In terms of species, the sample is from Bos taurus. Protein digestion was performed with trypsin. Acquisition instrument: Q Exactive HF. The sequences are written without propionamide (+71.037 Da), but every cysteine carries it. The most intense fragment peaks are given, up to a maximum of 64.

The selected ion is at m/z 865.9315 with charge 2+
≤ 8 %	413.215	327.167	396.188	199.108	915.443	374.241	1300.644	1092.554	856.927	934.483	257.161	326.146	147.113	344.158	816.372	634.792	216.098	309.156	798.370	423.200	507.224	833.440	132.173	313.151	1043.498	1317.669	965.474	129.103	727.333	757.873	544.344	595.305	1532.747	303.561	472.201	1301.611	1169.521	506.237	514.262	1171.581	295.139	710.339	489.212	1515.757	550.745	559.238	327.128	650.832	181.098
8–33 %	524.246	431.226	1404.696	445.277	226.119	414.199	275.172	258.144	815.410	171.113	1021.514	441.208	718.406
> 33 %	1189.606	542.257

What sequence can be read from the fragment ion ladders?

The precursor ion (m/z 865.9315, charge 2+) has a neutral mass of 1729.848 Da.

y series from the C-terminal end, starting value H2O + H+ (19.018):
y1 147.113: +128.095 = K
y2 275.172: +128.059 = Q
y3 374.241: +99.069 = V
y4 445.277: +71.036 = A
y5 544.344: +99.067 = V
y ion 718.406: +174.062 = perhaps C(+71.04), or S + S
y ion 833.440: +115.034 = D
y ion 934.483: +101.043 = T
y ion 1021.514: +87.031 = S
y ion 1092.554: +71.040 = A
y ion 1189.606: +97.052 = P
y ion 1317.669: +128.063 = Q
y ion 1404.696: +87.027 = S
y ion 1532.747: +128.051 = Q
Beyond the last y ion, up to the whole peptide (MH+): 198.11 = a gap, perhaps P + T

b-ion ladder, read starting at the N-terminus, from a single proton (1.007):
b2 199.108: +198.101 = a gap, perhaps P + T
b3 327.167: +128.059 = Q
b4 414.199: +87.032 = S
b5 542.257: +128.058 = Q
b7 710.339: +168.082 = a gap, perhaps A + P

Partial sequence: <gap 198.101>QSQPASTD<gap 174.062>VAVQK.

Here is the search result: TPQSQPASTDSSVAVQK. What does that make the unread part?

198.101 Da is TP, whose residues add up to 198.100.
174.062 Da is SS, whose residues add up to 174.064.
Whole peptide: calculated 1729.848 Da, measured 1729.848.

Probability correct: 99%
Explained peaks:
129.10	y1-H2O+
147.11	y1+
171.11	a2+
181.10	b2-H2O+
199.11	b2+
216.10	QS internal
226.12	PQ internal
257.16	y2-H2O+
258.14	y2-NH3+
275.17	y2+
295.14	PQS-H2O internal
309.16	b3-H2O+
313.15	PQS internal
326.15	QSQ-H2O internal
327.17	b3+
344.16	QSQ internal
374.24	y3+
396.19	b4-H2O+
414.20	b4+
441.21	PQSQ internal
445.28	y4+
472.20	PASTD internal
514.26	a5+
524.25	b5-H2O+
542.26	b5+
544.34	y5+
559.24	PASTDS internal
595.31	y12++
650.83	y13-NH3++
710.34	b7+
718.41	y7+
757.87	y15-H2O++
815.41	y16++
833.44	y8+
856.93	prec-H2O++
934.48	y9+
1021.51	y10+
1092.55	y11+
1169.52	b12-H2O+
1171.58	y12-H2O+
1189.61	y12+
1300.64	y13-NH3+
1317.67	y13+
1404.70	y14+
1532.75	y15+